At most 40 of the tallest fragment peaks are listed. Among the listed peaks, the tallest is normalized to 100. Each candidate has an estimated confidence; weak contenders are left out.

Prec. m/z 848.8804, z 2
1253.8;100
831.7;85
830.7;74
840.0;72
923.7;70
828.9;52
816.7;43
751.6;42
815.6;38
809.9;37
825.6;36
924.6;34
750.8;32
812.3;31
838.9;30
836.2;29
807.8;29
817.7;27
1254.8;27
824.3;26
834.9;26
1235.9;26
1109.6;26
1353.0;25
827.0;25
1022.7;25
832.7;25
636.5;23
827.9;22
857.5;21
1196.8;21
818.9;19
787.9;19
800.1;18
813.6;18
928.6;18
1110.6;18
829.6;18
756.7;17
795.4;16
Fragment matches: y6 at 636.5, y7 at 751.6, p-H2O++ at 840.0, y9 at 923.7, y9 13C at 924.6, b11-H2O at 928.6, y10 at 1022.7, y11 at 1109.6, y11 13C at 1110.6, y12 at 1196.8, y13-H2O at 1235.9, y13 at 1253.8, y13 13C at 1254.8, y14 at 1353.0
Candidate sequences:
#1 SAGEVGSSVATDSGDTEK - strong, 90%
Modified residues: none
Molecular formula: C66H109N19O33
Theoretical neutral mass: 1695.7435 Da
Precursor error: +1.6 ppm
Intensity explained: 39%
Backbone bonds with an ion: 8 of 17
Taxon: Selaginella moellendorffii
Neutral mass: 1695.746 Da

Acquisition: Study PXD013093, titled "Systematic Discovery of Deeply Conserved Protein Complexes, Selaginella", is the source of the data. The sample derives from Selaginella moellendorffii. Conditions of this sample: run type: fraction series; material: green tissue; extract: native protein extract, size exclusion chromatography; fraction: SEC fraction 06. Cleaved with trypsin. What were the spectra measured on? Orbitrap Fusion Lumos. Low-resolution MS/MS; allow 0.5 m/z on fragment masses.